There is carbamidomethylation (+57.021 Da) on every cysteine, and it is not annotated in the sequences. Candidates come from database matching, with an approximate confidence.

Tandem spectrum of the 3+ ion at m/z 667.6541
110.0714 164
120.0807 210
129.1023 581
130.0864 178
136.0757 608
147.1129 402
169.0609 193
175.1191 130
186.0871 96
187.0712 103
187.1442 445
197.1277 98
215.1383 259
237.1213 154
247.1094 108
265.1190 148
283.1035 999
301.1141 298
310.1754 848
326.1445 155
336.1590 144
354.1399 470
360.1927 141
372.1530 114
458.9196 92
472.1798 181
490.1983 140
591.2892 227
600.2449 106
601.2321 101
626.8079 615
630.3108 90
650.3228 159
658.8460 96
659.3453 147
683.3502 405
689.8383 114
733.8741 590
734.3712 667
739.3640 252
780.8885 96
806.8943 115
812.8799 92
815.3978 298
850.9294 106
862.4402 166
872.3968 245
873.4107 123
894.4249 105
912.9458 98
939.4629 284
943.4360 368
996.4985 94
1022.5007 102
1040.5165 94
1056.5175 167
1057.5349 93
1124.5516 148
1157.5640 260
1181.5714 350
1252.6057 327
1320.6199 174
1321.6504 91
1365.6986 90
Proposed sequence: EGNAYTLAGGQPRFNDYK
Probability: 0.99
Mods: none | Elemental formula: C88H129N25O29 | Theoretical neutral mass: 1999.9388 Da | Error: +0.8 ppm | Order not shown by the fragments: E1-G2, G10-Q11, P12-D16
Assigned peaks:
110.0714 164 n/a
120.0807 210 imm. F
129.1023 581 y1-18
130.0864 178 y1-17
136.0757 608 imm. Y
147.1129 402 y1
169.0609 193 b2-18
175.1191 130 n/a
186.0871 96 internal NA
187.0712 103 b2
187.1442 445 internal TL-28
197.1277 98 internal TL-18
215.1383 259 internal TL
237.1213 154 internal YT-28
247.1094 108 internal YT-18
265.1190 148 internal YT
283.1035 999 b3-18
301.1141 298 b3
310.1754 848 y2
326.1445 155 n/a
336.1590 144 n/a
354.1399 470 b4-18
360.1927 141 n/a
372.1530 114 b4
458.9196 92 n/a
472.1798 181 n/a
490.1983 140 n/a
591.2892 227 y10^2
600.2449 106 n/a
601.2321 101 n/a
626.8079 615 y11^2
630.3108 90 n/a
650.3228 159 n/a
658.8460 96 n/a
659.3453 147 n/a
683.3502 405 y12^2
689.8383 114 n/a
733.8741 590 y13^2
734.3712 667 y13^2 M+1
739.3640 252 n/a
780.8885 96 n/a
806.8943 115 y14-17^2
812.8799 92 n/a
815.3978 298 y14^2
850.9294 106 y15^2
862.4402 166 n/a
872.3968 245 n/a
873.4107 123 n/a
894.4249 105 n/a
912.9458 98 n/a
939.4629 284 y7
943.4360 368 n/a
996.4985 94 n/a
1022.5007 102 n/a
1040.5165 94 n/a
1056.5175 167 n/a
1057.5349 93 n/a
1124.5516 148 y9
1157.5640 260 n/a
1181.5714 350 y10
1252.6057 327 y11
1320.6199 174 n/a
1321.6504 91 n/a
1365.6986 90 y12

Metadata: Sample conditions: run type: standard. The technique used to fragment the peptides was HCD. Sample: chemically synthesised peptides.